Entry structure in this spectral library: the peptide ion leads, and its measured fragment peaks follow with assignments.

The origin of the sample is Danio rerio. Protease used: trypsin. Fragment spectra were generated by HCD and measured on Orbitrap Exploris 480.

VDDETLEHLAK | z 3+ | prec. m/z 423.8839
110.071 461 Imm-H
120.081 999
129.102 769 y1-H2O
130.086 400 y1-NH3
131.081 337
132.101 322
136.076 421
147.113 698 y1
156.077 788
159.077 866
166.087 258
169.098 243
185.056 322
187.109 392 a2
200.140 320 y2-H2O
201.125 244 y2-NH3
203.067 360
213.124 365
215.103 188 b2
217.082 323
218.150 303 y2
231.062 448
235.108 997
245.077 257
255.146 240
258.145 430
263.104 237
265.119 217
265.156 555
380.196 221 int. LEH
468.295 352 y4
472.727 189
481.240 301 int. TLEH
482.244 347
587.297 195
594.326 220
597.335 374 y5
710.423 482 y6
711.415 211
811.470 621 y7
Match probability: 0.99

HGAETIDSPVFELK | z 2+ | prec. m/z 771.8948
110.071 999 Imm-H
120.081 504 Imm-F
129.102 355 y1-H2O
136.076 215
147.113 248 y1
169.134 477 int. PV-CO
195.088 715 b2
197.129 745 int. PV
201.125 132
248.115 178 b3-H2O
260.197 396 y2
266.126 229 b3
269.114 279
280.112 477
308.107 569
360.194 328
395.167 198 b4
405.159 382
437.143 122
465.236 840
504.234 282 b10²⁺
536.309 183 y4
591.292 149 b6-H2O
724.329 307 b7
732.425 209 y6
762.895 141 precursor-H2O²⁺
763.396 255 precursor-H2O²⁺ iso1
793.344 195 b8-H2O
811.364 291 b8
819.459 204 y7
934.489 145 y8
1007.474 472 b10
1054.575 122
1082.566 167
1283.598 232 b12
1284.585 176
1348.717 158 y12
1349.715 260
1405.713 233 y13
1406.726 313 y13 iso1
Match probability: 0.99

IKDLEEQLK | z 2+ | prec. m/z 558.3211
110.071 30
129.102 999 y1-H2O
130.086 40 y1-NH3
136.076 39
147.113 84 y1
156.077 22
186.088 29
212.104 23
223.156 22
228.135 23
229.119 23 int. DL
242.187 78 b2
244.130 31 int. KD
244.166 28
248.161 42
260.198 52 y2
272.125 27
283.176 46
299.173 35
357.214 53 b3
358.163 46 int. DLE
387.150 23 int. EEQ
388.253 38 y3
487.204 44 int. DLEE
493.265 75 y8-NH3²⁺
494.255 24
501.778 350 y8²⁺
503.295 22
504.230 22
517.298 80 y4
615.266 44
646.340 88 y5
728.359 39
743.362 24
759.425 159 y6
856.450 57 b7
857.431 45 y7-NH3
874.452 803 y7
1002.546 147 y8
1003.566 38
Match probability: 0.99

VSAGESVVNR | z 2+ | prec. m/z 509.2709
110.071 104
120.081 113
129.066 60 int. AG
129.102 109
131.081 152 int. SA-CO
159.077 138 int. SA
159.113 398 a2
169.097 297 b2-H2O
175.119 150 y1
187.073 95 int. GE
187.108 310 b2
216.099 59 int. SAG
219.150 91
228.135 56
240.135 167 b3-H2O
258.109 46 int. AGE
272.136 46 y2-NH3
289.162 87 y2
345.139 68 int. SAGE
370.688 133
388.231 231 y3
431.237 61
487.299 132 y4
532.325 58
546.262 45
574.331 716 y5
643.318 235
671.328 57
692.307 50
703.375 194 y6
740.371 109
760.395 964 y7
770.365 86
776.376 43
791.379 79
831.433 999 y8
900.453 94 y9-H2O
905.426 64
918.464 888 y9
928.450 51
Match probability: 0.99